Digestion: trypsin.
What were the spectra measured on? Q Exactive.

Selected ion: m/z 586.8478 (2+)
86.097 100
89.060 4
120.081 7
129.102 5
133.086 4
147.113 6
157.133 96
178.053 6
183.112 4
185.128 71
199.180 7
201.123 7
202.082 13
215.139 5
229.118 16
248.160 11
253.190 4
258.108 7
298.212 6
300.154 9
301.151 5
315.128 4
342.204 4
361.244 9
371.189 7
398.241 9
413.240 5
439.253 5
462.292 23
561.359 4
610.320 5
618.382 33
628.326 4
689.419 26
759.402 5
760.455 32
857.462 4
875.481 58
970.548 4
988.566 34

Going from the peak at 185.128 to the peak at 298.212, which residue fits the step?
That is a gap of 113.084, so it matches leucine or isoleucine (L/I) (residue mass 113.084).

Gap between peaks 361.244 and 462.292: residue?
The residue matching the gap of 101.048 is threonine (T), residue mass 101.048.

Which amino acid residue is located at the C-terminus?
K (lysine).

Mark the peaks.
147.11,y1
248.16,y2
361.24,y3
462.29,y4
561.36,y5
618.38,y6
689.42,y7
760.46,y8
875.48,y9
988.57,y10
185.13,b2
298.21,b3
413.24,b4
129.10,y1-H2O
970.55,y10-H2O
157.13,a2
183.11,internal-VT-H2O
201.12,internal-VT
215.14,internal-TL
229.12,internal-LD
258.11,internal-DAA
300.15,internal-LDA
315.13,internal-DAAG
342.20,internal-LLD
371.19,internal-LDAA
86.10,imm(L/I)

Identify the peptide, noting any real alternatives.
ALLDAAGVTLTK (confidence 0.99)

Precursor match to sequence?
Calculated m/z: 586.8479; error: -0.2 ppm.

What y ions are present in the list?
y1, y2, y3, y4, y5, y6, y7, y8, y9 and y10.

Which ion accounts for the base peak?
The ion imm(L/I) accounts for m/z 86.097: the immonium ion of leucine or isoleucine.

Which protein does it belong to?
Elongation factor Ts (tsf, A0A9R0NTU0), residues 251 to 262.